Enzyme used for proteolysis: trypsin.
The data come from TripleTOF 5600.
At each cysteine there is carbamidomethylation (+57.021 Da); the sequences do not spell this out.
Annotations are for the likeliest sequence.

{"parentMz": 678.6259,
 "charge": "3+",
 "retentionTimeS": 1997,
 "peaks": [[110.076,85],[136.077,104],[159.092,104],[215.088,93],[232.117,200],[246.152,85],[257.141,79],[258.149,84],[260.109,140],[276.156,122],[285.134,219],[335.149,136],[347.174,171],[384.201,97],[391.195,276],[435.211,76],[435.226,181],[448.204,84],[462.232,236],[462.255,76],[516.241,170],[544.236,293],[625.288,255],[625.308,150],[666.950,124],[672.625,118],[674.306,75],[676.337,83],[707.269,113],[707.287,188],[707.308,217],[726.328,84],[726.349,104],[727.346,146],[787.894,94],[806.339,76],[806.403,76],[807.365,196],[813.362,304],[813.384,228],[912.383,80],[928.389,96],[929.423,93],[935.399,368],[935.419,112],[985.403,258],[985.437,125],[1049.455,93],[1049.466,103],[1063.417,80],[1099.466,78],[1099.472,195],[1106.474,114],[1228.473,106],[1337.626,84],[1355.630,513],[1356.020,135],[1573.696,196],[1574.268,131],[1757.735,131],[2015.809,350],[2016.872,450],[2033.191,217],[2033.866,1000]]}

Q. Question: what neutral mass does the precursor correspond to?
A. The expression (m/z − 1.00728) × 3 evaluates to 2032.856 Da.

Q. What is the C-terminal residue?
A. K (lysine).

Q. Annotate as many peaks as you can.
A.
ion	m/z
y2	276.16
y3	462.23
y4	625.29
y5	726.35
y6	813.38
y7	928.39
y8	985.44
y9	1099.47
b2	260.11
b4	544.24
b5	707.29
b7	935.40
b8	1049.46
b9	1106.47
y2-H2O	258.15
y14-NH3	1757.74
a4	516.24
precursor-H2O(3+)	672.63
precursor	2033.87
internal-VFH	384.20
imm Y	136.08
imm W	159.09

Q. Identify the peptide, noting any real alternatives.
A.
#1 CVFHYVENGDSTYWEK | 0.99

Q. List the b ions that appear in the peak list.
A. b2, b4, b5, b7, b8 and b9.

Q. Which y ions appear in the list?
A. y2, y3, y4, y5, y6, y7, y8 and y9.

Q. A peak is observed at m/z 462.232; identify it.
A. Peak m/z 462.232 -> y3: the last 3 residues (WEK), charge 1+.

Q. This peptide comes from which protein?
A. Complement factor H-related 2 (Cfhr2, Q4LDF6), residues 150 to 165.